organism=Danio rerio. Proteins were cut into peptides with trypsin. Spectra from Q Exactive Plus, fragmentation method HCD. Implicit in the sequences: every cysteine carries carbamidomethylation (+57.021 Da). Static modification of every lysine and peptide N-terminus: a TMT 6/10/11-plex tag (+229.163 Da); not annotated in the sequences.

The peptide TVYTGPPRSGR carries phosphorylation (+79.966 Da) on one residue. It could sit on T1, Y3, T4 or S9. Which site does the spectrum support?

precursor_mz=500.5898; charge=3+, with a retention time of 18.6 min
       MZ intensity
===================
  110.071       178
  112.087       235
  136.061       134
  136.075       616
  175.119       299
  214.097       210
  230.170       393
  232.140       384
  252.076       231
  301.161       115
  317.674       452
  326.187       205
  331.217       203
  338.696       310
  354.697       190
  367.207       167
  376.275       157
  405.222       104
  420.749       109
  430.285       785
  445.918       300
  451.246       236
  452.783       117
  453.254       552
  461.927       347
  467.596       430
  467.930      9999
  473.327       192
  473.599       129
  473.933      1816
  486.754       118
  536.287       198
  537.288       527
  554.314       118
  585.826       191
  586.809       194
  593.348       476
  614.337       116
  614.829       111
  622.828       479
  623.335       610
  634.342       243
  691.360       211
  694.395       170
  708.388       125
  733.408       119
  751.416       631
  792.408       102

S9 is the modified position, so the peptide reads TVYTGPPRS(ph)GR. S9 fits b4 at 694.395 and b5 at 751.416; the alternative, T4, fails to. ion(s): b3 at 593.348, b4 at 694.395 and b5 at 751.416 | fits: S9 | does not fit: Y3. b2 at 430.285, b3 at 593.348 and b5 at 751.416 can be matched with the modification on S9, but not with it on T1.

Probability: 0.99
Fragment matches: 175.12 y1; 232.14 y2; 331.22 b1; 430.29 b2; 593.35 b3; 694.40 b4; 751.42 b5; 301.16 y3-H3PO4; 554.31 y5-H3PO4; 326.19 y6-H3PO4²⁺; 708.39 y7-H3PO4; 354.70 y7-H3PO4²⁺; 405.22 y8-H3PO4²⁺; 486.75 y9-H3PO4²⁺; 536.29 y10-H3PO4²⁺; 733.41 b5-H2O; 585.83 b9-H3PO4²⁺; 614.34 b10-H3PO4²⁺; 467.93 precursor-H3PO4³⁺; 112.09 R-NH3 immonium; 136.08 Y immonium; 230.17 intact tag